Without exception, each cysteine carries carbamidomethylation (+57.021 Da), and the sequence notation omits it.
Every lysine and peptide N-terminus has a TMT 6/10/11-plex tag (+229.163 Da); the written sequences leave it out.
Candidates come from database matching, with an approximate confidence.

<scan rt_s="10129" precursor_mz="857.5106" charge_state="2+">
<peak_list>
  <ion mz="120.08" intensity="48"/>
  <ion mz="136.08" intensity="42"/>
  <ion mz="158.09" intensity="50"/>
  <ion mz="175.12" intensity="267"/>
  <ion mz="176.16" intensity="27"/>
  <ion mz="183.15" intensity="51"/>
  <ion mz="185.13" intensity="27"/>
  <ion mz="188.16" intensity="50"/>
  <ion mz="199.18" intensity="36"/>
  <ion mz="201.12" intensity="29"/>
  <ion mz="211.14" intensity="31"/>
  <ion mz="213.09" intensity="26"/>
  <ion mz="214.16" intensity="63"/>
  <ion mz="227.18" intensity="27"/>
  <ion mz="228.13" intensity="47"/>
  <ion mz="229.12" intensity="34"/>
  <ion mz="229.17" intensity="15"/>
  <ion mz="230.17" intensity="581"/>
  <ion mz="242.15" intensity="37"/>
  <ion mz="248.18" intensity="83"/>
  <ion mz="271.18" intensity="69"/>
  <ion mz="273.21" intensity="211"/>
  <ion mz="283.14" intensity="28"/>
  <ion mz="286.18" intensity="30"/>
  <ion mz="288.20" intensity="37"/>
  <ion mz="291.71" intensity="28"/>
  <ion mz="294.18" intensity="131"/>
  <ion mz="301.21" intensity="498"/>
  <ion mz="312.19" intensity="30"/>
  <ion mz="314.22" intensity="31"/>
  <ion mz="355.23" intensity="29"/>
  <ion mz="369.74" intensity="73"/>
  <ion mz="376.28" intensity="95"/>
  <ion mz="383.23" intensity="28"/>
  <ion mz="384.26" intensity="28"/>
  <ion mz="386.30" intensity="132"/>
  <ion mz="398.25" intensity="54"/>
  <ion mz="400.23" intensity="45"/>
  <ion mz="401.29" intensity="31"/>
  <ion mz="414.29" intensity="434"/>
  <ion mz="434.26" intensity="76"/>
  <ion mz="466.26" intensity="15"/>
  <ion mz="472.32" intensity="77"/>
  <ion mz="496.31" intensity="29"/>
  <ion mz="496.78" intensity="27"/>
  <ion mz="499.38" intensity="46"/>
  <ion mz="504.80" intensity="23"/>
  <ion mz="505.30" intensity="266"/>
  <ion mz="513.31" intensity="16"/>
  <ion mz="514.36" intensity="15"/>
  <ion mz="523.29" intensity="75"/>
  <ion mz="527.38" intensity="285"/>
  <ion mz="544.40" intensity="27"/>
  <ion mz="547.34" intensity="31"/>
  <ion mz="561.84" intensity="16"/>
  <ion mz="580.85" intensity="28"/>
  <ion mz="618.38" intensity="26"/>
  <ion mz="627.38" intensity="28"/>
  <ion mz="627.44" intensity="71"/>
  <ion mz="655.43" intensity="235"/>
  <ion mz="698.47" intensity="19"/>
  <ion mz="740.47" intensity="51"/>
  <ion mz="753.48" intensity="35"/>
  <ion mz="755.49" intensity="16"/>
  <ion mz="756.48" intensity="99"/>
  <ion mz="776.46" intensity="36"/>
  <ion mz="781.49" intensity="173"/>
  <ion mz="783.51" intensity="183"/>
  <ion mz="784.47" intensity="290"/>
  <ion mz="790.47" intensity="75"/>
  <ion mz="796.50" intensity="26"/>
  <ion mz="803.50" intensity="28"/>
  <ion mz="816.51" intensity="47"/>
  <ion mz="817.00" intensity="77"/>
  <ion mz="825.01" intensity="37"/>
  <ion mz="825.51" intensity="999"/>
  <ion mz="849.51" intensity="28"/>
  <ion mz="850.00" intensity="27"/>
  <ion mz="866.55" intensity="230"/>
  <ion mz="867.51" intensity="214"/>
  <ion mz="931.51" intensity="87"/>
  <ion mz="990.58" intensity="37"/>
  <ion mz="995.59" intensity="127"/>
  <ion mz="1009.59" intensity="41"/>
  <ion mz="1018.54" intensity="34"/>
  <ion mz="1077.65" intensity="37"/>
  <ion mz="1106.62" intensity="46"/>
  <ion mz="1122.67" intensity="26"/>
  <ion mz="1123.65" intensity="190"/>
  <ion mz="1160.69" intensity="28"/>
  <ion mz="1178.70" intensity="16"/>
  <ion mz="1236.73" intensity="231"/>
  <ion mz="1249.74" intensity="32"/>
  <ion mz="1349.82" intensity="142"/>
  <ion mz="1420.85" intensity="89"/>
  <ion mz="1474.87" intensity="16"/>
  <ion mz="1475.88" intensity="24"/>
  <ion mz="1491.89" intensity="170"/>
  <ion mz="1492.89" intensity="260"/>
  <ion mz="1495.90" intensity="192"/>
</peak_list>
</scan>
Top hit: ALLQEM[+15.9949]PLTALLR
Confidence in the match: 99%
Calculated monoisotopic mass: 1713.0062 Da; Precursor mass error: +0.3 ppm; Matched intensity: 65%; Backbone bonds with an ion: 10 of 12; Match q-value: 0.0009; Organism: Homo sapiens; Stretches of unproven order: P7-T9
Ions assigned: y1-NH3+ = 158.09 | y1+ = 175.12 | whole tag = 230.17 | y2-NH3+ = 271.18 | a1+ = 273.21 | internal LTA = 286.18 | y2+ = 288.20 | internal PLT-H2O = 294.18 | b1+ = 301.21 | internal PLT = 312.19 | internal LLQ = 355.23 | internal PLTA = 383.23 | y3-NH3+ = 384.26 | a2+ = 386.30 | y3+ = 401.29 | b2+ = 414.29 | y4+ = 472.32 | internal PLTAL = 496.31 | a3+ = 499.38 | b3+ = 527.38 | a4+ = 627.44 | b4+ = 655.43 | a5+ = 756.48 | y7+ = 783.51 | b5+ = 784.47 | parent-CH4SO++ = 825.51 | y8-CH4SO+ = 866.55 | b6-CH4SO+ = 867.51 | b6+ = 931.51 | y9-CH4SO+ = 995.59 | b8-CH4SO+ = 1077.65 | b8-H2O+ = 1123.65 | b9-CH4SO+ = 1178.70 | y11-CH4SO+ = 1236.73 | b10-CH4SO+ = 1249.74 | y12-CH4SO+ = 1349.82

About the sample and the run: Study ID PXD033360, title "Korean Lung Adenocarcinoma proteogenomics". The sample was obtained from Homo sapiens. Protease for the digest: trypsin. Instrument: Q Exactive; fragmentation: HCD.